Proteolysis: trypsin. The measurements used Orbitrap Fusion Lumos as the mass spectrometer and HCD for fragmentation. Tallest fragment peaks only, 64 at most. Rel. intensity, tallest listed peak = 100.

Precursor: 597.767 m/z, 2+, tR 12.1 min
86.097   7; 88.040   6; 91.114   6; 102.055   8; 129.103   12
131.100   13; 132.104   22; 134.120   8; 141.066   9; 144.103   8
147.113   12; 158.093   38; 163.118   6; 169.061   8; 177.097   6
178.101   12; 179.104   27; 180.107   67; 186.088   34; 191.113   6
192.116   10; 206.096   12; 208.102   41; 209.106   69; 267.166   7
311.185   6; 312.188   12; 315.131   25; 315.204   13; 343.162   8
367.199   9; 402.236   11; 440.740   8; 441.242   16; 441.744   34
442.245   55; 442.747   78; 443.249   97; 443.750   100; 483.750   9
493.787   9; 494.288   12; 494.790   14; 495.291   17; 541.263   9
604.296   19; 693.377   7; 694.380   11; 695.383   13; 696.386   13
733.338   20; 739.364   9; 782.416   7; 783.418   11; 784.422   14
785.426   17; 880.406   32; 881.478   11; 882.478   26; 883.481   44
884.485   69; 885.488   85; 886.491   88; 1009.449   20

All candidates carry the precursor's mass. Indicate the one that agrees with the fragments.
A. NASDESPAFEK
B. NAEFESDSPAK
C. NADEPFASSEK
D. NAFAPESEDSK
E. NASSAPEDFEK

The answer is B, NAEFESDSPAK.

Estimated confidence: 99%
Peak labels: {"a2": 158.093, "b2": 186.088, "y8": 880.406, "b3": 315.131, "y9": 1009.449, "y7": 733.338, "y6": 604.296, "y3": 315.204, "y1": 147.113, "y1-18": 129.103, "y4": 402.236, "immonium E": 102.055, "b2-17": 169.061, "immonium D": 88.040}